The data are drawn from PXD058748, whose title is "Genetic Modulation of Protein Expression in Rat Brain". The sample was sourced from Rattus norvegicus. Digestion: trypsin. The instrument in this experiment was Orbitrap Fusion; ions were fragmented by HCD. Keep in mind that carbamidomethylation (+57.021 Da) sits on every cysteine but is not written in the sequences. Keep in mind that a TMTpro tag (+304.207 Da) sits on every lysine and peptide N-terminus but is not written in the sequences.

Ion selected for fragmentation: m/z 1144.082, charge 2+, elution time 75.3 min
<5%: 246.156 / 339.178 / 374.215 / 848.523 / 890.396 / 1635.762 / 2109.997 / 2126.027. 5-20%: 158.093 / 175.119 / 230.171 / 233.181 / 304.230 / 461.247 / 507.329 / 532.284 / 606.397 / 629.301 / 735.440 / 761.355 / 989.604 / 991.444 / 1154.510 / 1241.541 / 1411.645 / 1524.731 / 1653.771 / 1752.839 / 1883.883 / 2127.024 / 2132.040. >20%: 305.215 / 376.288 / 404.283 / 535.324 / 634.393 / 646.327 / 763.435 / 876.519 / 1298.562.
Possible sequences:
1. VMVELLGSYTEDNASQAR	near certain
Formula: C91[13C]7H160N24[15N]2O34S
Bond coverage: 17 of 17
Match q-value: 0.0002
Protein's organism: Rattus norvegicus
Ion assignments: 158.093 is y1-NH3; 175.119 is y1; 246.156 is y2; 305.215 is intact tag; 374.215 is y3; 376.288 is a1; 404.283 is b1; 461.247 is y4; 507.329 is a2; 532.284 is y5; 535.324 is b2; 606.397 is a3; 629.301 is y6-NH3; 634.393 is b3; 646.327 is y6; 735.440 is a4; 761.355 is y7; 763.435 is b4; 848.523 is a5; 876.519 is b5; 890.396 is y8; 989.604 is b6; 991.444 is y9; 1154.510 is y10; 1241.541 is y11; 1298.562 is y12; 1411.645 is y13; 1524.731 is y14; 1635.762 is y15-H2O; 1653.771 is y15; 1752.839 is y16; 1883.883 is y17